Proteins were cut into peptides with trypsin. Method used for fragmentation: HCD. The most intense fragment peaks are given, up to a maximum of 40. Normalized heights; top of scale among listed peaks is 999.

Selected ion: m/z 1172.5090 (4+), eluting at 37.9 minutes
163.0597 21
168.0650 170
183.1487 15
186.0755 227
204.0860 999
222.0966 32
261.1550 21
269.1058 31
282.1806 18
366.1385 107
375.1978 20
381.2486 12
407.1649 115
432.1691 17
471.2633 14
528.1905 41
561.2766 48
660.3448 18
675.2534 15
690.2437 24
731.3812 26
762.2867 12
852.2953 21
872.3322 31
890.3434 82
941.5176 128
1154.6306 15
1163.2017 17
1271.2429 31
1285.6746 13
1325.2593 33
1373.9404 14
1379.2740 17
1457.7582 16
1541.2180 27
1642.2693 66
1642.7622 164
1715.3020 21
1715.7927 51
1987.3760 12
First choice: MHYDQSQPPYYN[Glycan:HexNAc4Hex4Fuc1]VTAMNVPIAVWNGGK, 90%
Modifications: an N-glycan of composition HexNAc4Hex4Fuc1 on N12; Theoretical neutral mass: 4686.0187 Da; Precursor error: -2.5 ppm; Share of listed intensity explained: 86%; Measured neutral mass: 4686.007 Da; Order not fixed by the main ion series: M1-H2, D4-Q5, P8-V13, T14-A15, N17-V18, P19-I20, G25-K27
Matched peaks:
168.07 → HexNAc-2H2O
186.08 → HexNAc-H2O
204.09 → HexNAc
261.16 → y3
269.11 → b2
282.18 → internal-PIA
366.14 → HexHexNAc
375.20 → y4
381.25 → internal-VPIA
432.17 → b3
471.26 → y9²⁺
528.19 → Hex2HexNAc
561.28 → y5
660.34 → y6
675.25 → b5
731.38 → y7
762.29 → b6
872.33 → b7-H2O
890.34 → b7
941.52 → y9
1154.63 → y11
1285.67 → y12
1457.76 → y14
1642.27 → Y1²⁺
1642.76 → Y1²⁺ isotope
1715.30 → Y1+Fuc²⁺
1715.79 → Y1+Fuc²⁺ isotope